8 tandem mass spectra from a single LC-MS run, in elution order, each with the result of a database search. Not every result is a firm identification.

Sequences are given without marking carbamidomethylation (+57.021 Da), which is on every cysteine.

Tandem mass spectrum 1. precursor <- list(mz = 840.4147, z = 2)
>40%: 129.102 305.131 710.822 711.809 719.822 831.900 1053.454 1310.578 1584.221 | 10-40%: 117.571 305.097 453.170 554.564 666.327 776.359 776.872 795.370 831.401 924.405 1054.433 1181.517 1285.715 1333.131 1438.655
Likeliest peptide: not identified

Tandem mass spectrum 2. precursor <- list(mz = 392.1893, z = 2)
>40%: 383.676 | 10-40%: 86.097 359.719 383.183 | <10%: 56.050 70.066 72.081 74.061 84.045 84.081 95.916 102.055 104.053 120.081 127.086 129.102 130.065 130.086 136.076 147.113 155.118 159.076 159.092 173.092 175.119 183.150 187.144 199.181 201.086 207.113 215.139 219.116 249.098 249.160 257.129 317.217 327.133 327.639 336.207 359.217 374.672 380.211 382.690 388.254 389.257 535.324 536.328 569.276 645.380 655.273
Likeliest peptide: unknown

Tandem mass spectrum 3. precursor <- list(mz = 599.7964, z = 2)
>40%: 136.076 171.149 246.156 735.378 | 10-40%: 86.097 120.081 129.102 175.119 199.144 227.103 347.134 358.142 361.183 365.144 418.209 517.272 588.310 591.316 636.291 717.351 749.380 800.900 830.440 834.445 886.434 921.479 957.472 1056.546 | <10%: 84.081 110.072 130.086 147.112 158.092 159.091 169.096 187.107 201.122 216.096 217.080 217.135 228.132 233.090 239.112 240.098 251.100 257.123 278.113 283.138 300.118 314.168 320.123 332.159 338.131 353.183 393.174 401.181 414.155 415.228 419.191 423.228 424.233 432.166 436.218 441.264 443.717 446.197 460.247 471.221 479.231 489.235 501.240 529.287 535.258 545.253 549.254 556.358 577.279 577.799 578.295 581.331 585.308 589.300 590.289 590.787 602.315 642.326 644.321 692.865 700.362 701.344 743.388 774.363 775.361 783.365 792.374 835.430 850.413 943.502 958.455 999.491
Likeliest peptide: no reliable match

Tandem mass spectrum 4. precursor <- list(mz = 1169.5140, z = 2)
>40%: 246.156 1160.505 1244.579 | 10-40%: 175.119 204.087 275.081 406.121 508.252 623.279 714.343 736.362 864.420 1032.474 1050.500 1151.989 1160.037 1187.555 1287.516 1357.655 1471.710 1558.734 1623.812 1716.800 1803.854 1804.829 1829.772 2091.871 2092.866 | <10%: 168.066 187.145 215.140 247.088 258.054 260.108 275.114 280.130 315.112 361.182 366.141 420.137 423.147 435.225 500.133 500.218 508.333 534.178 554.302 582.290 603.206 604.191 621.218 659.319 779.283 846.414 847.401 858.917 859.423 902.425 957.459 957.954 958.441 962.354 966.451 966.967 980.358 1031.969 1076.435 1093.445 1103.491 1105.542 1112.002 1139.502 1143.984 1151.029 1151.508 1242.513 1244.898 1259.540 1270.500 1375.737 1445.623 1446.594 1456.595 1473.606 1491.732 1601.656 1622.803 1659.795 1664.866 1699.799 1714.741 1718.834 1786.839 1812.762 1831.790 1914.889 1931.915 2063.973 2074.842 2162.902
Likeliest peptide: no confident match
A peptide near this m/z would explain some peaks: NCMQSGTSNIGHWQIDFDAR (2+, m/z 1169.01): 175.12 = y(1) | 246.16 = y(2) | 275.08 = b(2) | 361.18 = y(3) | 406.12 = b(3) | 508.25 = y(4) | 534.18 = b(4) | 623.28 = y(5) | 736.36 = y(6) | 779.28 = b(7) | 864.42 = y(7) | 980.36 = b(9) | 1050.50 = y(8) | 1093.45 = b(10) | 1187.56 = y(9) | 1244.58 = y(10) | 1287.52 = b(12) | 1471.71 = y(12) | 1473.61 = b(13) | 1558.73 = y(13) | 1601.66 = b(14) | 1659.80 = y(14) | 1714.74 = b(15) | 1716.80 = y(15) | 1829.77 = b(16) | 2091.87 = b(18) | 2162.90 = b(19)

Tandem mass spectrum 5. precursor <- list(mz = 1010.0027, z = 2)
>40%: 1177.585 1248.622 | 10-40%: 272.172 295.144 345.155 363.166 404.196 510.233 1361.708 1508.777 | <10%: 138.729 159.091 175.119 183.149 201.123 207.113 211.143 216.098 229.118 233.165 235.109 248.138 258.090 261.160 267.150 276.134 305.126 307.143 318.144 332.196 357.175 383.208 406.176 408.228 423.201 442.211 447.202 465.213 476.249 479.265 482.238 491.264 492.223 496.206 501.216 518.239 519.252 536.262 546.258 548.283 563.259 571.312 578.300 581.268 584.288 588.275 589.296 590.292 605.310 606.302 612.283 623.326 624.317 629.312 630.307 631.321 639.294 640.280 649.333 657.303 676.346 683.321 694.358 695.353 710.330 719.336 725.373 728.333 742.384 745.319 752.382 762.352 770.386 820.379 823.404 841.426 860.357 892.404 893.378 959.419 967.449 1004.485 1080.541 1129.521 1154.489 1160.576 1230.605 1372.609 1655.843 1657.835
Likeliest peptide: no confident match
A peptide near this m/z would explain some peaks: FSQFFIAPLFTENATER (2+, m/z 1009.51): 175.12 = y(1) | 235.11 = b(2) | 363.17 = b(3) | 476.25 = y(4) | 510.23 = b(4) | 590.29 = y(5) | 657.30 = b(5) | 719.34 = y(6) | 770.39 = b(6) | 820.38 = y(7) | 841.43 = b(7) | 967.45 = y(8) | 1177.59 = y(10) | 1248.62 = y(11) | 1361.71 = y(12) | 1508.78 = y(13) | 1655.84 = y(14)

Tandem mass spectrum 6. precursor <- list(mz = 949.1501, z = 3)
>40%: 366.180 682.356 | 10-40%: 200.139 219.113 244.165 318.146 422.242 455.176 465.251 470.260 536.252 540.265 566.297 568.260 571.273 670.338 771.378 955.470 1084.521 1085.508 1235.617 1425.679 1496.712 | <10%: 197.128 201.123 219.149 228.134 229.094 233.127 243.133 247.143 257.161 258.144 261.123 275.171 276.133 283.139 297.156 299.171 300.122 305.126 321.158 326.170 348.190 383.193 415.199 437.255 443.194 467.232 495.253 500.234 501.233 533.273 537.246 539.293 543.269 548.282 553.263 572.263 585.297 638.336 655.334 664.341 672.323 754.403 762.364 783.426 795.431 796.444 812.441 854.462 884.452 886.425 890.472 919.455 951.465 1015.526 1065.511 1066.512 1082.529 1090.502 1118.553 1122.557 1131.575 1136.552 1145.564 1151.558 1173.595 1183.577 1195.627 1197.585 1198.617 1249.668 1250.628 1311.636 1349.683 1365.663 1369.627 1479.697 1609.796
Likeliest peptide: none found

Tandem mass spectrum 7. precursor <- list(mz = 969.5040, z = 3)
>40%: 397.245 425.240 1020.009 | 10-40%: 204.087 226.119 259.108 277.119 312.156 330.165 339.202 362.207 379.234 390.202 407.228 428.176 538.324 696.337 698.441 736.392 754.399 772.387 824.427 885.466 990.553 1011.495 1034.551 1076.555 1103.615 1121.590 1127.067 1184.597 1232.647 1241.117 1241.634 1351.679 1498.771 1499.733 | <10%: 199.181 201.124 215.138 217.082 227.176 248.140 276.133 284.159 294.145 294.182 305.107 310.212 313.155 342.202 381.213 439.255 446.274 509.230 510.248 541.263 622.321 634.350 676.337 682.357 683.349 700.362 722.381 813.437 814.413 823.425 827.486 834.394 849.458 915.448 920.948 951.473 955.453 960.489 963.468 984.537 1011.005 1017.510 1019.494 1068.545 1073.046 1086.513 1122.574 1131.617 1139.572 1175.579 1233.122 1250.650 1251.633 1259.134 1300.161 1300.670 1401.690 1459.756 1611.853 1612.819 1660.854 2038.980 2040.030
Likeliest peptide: [Acetyl]-SFIFPQLWANNSNITFVLNSSHLSK (0.90)
Calculated monoisotopic mass: 2905.4763 Da; Matched intensity: 16%
Matched peaks: 259.11 = b(2)-H2O | 277.12 = b(2) | 362.21 = a(3) | 390.20 = b(3) | 772.39 = y(7) | 885.47 = y(8) | 963.47 = precursor-H2O+++ | 984.54 = y(9) | 1073.05 = y(19)++ | 1131.62 = y(10) | 1232.65 = y(11) | 1259.13 = y(22)++ | 1459.76 = y(13) | 1660.85 = y(15)

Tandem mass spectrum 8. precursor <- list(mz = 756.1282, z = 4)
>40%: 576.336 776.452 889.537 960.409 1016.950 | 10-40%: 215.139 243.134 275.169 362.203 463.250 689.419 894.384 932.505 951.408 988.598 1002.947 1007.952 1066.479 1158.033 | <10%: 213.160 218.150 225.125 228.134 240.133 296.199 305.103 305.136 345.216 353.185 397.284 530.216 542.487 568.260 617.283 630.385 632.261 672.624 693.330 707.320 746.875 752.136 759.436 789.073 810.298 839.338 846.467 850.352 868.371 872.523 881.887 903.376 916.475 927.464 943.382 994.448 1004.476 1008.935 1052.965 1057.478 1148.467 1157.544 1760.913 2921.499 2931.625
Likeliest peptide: not identified

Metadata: The sample was obtained from Psylliodes chrysocephalus. For digestion, trypsin was used. Fragmentation by HCD; spectra measured on Q Exactive.